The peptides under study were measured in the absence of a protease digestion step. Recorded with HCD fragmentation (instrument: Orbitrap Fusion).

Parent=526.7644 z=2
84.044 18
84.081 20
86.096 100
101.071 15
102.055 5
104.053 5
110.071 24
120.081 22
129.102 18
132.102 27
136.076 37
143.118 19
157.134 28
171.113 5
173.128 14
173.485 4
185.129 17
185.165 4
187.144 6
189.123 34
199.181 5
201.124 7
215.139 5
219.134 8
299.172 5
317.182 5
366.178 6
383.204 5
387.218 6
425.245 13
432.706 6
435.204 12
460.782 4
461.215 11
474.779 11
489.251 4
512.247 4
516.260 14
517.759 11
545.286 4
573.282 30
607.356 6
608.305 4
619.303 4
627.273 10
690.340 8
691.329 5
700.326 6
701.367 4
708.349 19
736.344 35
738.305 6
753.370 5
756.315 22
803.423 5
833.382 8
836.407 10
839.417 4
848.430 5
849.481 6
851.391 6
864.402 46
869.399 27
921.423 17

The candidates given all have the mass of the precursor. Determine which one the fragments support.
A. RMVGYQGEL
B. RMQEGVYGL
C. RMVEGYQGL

Candidate C, RMVEGYQGL. Tally of matched b and y ions: 4 for A, 6 for B and 11 for C.

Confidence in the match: 0.99
Explained peaks: y1 at 132.102 | y2 at 189.123 | y3 at 317.182 | b3 at 387.218 | b4 at 516.260 | b5 at 573.282 | b6 at 736.344 | b7 at 864.402 | b7^2 at 432.706 | b8 at 921.423 | b8^2 at 461.215 | y2-H2O at 171.113 | y3-H2O at 299.172 | a5 at 545.286 | a6 at 708.349 | a7 at 836.407 | precursor-H2O^2 at 517.759 | imm(E-H2O) at 84.044 | imm(L/I) at 86.096 | imm(Q) at 101.071 | imm(E) at 102.055 | imm(M) at 104.053 | imm(Y) at 136.076
Looks chimeric with: ALIEDEHNL [z=2] - b2 at 185.129 | y3 at 383.204 | y4 at 512.247 | y5 at 627.273 | y6 at 756.315 | y7 at 869.399